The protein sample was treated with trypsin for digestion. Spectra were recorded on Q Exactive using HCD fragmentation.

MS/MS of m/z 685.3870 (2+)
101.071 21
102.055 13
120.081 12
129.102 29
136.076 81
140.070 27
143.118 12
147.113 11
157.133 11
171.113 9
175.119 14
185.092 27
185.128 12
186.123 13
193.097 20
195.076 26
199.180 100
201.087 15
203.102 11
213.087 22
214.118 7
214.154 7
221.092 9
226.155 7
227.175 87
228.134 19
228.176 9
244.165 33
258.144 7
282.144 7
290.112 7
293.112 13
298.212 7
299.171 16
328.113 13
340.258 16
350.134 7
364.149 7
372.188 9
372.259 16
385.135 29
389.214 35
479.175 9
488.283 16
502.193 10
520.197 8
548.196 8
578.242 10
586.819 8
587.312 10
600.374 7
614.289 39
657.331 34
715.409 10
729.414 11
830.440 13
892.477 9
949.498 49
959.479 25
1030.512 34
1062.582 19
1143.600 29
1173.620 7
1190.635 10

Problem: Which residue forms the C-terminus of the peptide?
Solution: Lysine [K].

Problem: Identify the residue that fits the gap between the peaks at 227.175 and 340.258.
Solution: The two peaks differ by 113.083; this matches leucine or isoleucine (L/I), residue mass 113.084.

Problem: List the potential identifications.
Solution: ILLAEDNLVNQK
Confidence in the match: very strong, 99%
Close rivals: none

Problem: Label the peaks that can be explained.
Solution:
y1+: 147.113
y3+: 389.214
y4+: 488.283
y6+: 715.409
y7+: 830.440
y8+: 959.479
y9+: 1030.512
y10+: 1143.600
b2+: 227.175
b3+: 340.258
y1-H2O+: 129.102
y2-NH3+: 258.144
y3-NH3+: 372.188
a2+: 199.180
int. LLA: 298.212
immonium Q: 101.071
immonium E: 102.055

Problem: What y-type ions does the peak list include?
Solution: y1, y3, y4, y6, y7, y8, y9 and y10.